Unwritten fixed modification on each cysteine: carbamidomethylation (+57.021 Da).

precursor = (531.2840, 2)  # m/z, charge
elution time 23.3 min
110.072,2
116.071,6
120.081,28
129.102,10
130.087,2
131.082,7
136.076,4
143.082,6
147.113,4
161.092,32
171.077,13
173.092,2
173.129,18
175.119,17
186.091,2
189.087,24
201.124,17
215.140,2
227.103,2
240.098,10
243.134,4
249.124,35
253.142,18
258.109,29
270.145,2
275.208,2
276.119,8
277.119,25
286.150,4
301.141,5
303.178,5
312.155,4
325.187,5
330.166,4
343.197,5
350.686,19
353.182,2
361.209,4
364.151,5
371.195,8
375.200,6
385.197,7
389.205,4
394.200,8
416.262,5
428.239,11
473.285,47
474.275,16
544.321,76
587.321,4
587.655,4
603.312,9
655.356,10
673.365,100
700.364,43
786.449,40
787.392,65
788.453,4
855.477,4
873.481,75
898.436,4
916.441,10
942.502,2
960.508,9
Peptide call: TSSLEAGLQR - 0.99
Modifications: none
Elemental formula: C43H76N14O17
Calculated monoisotopic mass: 1060.5513 Da
Share of listed intensity explained: 59%
Backbone bonds with an ion: 9 of 9
Precursor neutral mass: 1060.553 Da
Order not fixed by the main ion series: none
Explained peaks:
110.072,2 "unknown"
116.071,6 "unknown"
120.081,28 "unknown"
129.102,10 "unknown"
130.087,2 "unknown"
131.082,7 "unknown"
136.076,4 "unknown"
143.082,6 "unknown"
147.113,4 "unknown"
161.092,32 "a2"
171.077,13 "b2-H2O"
173.092,2 "unknown"
173.129,18 "int SL-CO"
175.119,17 "y1"
186.091,2 "unknown"
189.087,24 "b2"
201.124,17 "int SL"
215.140,2 "int LE-CO"
227.103,2 "unknown"
240.098,10 "unknown"
243.134,4 "int LE"
249.124,35 "unknown"
253.142,18 "unknown"
258.109,29 "b3-H2O"
270.145,2 "unknown"
275.208,2 "unknown"
276.119,8 "b3"
277.119,25 "unknown"
286.150,4 "y2-NH3"
301.141,5 "unknown"
303.178,5 "y2"
312.155,4 "int SLE-H2O"
325.187,5 "unknown"
330.166,4 "int SLE"
343.197,5 "unknown"
350.686,19 "unknown"
353.182,2 "unknown"
361.209,4 "a4"
364.151,5 "unknown"
371.195,8 "b4-H2O"
375.200,6 "unknown"
385.197,7 "unknown"
389.205,4 "b4"
394.200,8 "unknown"
416.262,5 "y3"
428.239,11 "y8-H2O++"
473.285,47 "y4"
474.275,16 "unknown"
544.321,76 "y5"
587.321,4 "unknown"
587.655,4 "unknown"
603.312,9 "unknown"
655.356,10 "y6-H2O"
673.365,100 "y6"
700.364,43 "unknown"
786.449,40 "y7"
787.392,65 "unknown"
788.453,4 "unknown"
855.477,4 "y8-H2O"
873.481,75 "y8"
898.436,4 "unknown"
916.441,10 "unknown"
942.502,2 "y9-H2O"
960.508,9 "y9"

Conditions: The material is from Homo sapiens. For these spectra the fragmentation method was HCD.